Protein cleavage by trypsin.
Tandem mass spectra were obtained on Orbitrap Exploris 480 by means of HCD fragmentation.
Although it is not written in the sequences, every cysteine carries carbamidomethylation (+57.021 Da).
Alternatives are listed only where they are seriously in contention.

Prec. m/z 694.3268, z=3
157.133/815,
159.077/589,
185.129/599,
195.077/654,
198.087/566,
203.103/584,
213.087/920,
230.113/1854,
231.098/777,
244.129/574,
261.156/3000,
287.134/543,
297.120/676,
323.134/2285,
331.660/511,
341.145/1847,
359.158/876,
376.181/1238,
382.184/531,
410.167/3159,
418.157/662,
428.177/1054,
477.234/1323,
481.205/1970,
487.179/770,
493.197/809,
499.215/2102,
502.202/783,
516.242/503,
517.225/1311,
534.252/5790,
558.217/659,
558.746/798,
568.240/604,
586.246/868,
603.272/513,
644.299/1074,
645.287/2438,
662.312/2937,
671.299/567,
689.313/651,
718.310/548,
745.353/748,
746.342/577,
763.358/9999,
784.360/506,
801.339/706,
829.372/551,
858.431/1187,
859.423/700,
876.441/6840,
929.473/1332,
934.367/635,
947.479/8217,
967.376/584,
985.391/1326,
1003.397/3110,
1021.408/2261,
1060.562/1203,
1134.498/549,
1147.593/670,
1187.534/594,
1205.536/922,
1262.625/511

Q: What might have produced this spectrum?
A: ETQSASGGTDSLALTQGTDNK
Chance of being right: 99%
Next best: none found

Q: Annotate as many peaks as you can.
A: 157.133: internal-LA-CO, 159.077: internal-SA, 185.129: internal-LA, 203.103: a2, 213.087: b2-H2O, 230.113: y4-H2O²⁺, 231.098: b2, 244.129: y2-NH3, 261.156: y2, 287.134: internal-QSA, 331.660: y6²⁺, 341.145: b3-H2O, 359.158: b3, 376.181: y3, 382.184: y7²⁺, 428.177: b4-H2O, 477.234: y4, 499.215: b5-H2O, 516.242: y5-H2O, 517.225: b5, 534.252: y5, 586.246: b6-H2O, 644.299: y6-H2O, 645.287: y6-NH3, 662.312: y6, 718.310: b8, 745.353: y7-H2O, 746.342: y7-NH3, 763.358: y7, 801.339: b9-H2O, 858.431: y8-H2O, 859.423: y8-NH3, 876.441: y8, 929.473: y9-H2O, 934.367: b10, 947.479: y9, 1003.397: b11-H2O, 1021.408: b11, 1060.562: y10, 1134.498: b12, 1147.593: y11, 1187.534: b13-H2O, 1205.536: b13, 1262.625: y12